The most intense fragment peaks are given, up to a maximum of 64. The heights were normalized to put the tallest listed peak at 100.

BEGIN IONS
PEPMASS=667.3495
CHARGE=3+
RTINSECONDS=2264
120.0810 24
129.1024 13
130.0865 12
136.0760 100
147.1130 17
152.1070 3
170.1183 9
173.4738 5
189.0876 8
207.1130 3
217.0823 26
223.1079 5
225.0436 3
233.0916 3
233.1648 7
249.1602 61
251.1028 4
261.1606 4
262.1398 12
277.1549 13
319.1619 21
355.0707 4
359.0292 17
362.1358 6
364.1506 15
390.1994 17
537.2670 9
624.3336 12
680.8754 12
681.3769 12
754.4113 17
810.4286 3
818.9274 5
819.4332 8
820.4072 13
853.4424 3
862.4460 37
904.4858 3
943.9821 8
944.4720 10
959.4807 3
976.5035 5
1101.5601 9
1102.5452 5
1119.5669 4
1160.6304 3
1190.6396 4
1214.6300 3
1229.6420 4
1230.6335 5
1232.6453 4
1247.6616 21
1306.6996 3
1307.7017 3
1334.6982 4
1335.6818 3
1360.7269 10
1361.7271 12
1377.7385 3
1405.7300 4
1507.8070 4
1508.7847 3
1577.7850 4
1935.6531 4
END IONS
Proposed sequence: LYSEFLGK[hydroxyisobutyryl]RPWFAGDK [90%]
Mods: hydroxyisobutyrylation on K8
Chemical formula: C96H138N22O25
Theoretical neutral mass: 1999.0203 Da
Mass error: +3.2 ppm
Matched intensity: 82%
Bond coverage: 14 of 15
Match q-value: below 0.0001
Precursor neutral mass: 1999.027 Da
Order not shown by the fragments: P10-W11
Ions assigned:
147.11: y1+
262.14: y2+
319.16: y3+
390.20: y4+
537.27: y5+
820.41: y7+
976.50: y8+
1190.64: y9+
1247.66: y10+
624.33: y10++
1360.73: y11+
680.88: y11++
1507.81: y12+
754.41: y12++
818.93: y13++
862.45: y14++
943.98: y15++
277.15: b2+
129.10: y1-H2O+
130.09: y1-NH3+
959.48: y8-NH3+
1229.64: y10-H2O+
1230.63: y10-NH3+
810.43: y13-NH3++
853.44: y14-H2O++
249.16: a2+
189.09: internal SE-CO
217.08: internal SE
223.11: internal YS-CO
233.09: internal YS-H2O
233.16: internal FL-CO
251.10: internal YS
261.16: internal FL
364.15: internal SEF
120.08: imm(F)
136.08: imm(Y)
681.38: y11++ isotope
819.43: y13++ isotope
1361.73: y11+ isotope

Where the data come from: The sample was sourced from Mus musculus. Peptides were produced with trypsin as the protease. Instrument: Q Exactive Plus (fragmentation by HCD).